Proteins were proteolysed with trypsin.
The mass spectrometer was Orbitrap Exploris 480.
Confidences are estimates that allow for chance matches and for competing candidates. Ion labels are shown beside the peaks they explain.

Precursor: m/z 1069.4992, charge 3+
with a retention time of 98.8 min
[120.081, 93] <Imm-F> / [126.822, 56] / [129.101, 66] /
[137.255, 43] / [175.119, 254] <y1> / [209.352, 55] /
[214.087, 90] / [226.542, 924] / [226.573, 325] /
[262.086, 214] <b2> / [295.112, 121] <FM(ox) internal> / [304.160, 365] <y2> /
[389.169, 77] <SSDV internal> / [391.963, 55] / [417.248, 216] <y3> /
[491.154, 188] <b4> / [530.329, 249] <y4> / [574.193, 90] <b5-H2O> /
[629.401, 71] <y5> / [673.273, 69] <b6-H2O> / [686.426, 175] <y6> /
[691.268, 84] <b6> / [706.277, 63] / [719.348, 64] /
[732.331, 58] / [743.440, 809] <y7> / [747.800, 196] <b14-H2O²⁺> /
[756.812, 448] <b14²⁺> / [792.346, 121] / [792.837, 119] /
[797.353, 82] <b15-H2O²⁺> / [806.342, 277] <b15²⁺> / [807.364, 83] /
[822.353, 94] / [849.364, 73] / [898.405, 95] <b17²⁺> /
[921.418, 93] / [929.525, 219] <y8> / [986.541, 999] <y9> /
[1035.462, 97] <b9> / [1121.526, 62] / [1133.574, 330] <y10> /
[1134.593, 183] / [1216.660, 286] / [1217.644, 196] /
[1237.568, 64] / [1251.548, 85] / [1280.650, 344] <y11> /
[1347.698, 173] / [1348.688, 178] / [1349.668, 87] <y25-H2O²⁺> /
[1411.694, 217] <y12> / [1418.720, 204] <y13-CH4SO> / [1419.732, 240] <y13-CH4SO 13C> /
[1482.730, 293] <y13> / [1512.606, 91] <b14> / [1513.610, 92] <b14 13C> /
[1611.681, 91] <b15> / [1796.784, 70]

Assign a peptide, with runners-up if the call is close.
TC(cam)NDTVSKETSSSDVIAMFM(ox)GWGGVLIER
Probability: 0.99

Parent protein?
ABC transporter substrate-binding protein (ENL60_01750, A0A7V4KD55, Fervidobacterium pennivorans), residues 44 to 72.

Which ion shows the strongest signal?
m/z 986.541 is assigned as y9, that is, the last 9 residues (GWGGVLIER), charge 1+.

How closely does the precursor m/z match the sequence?
Computed m/z 1069.4983, giving +0.9 ppm error.

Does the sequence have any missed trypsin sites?
Missed after K8; count 1.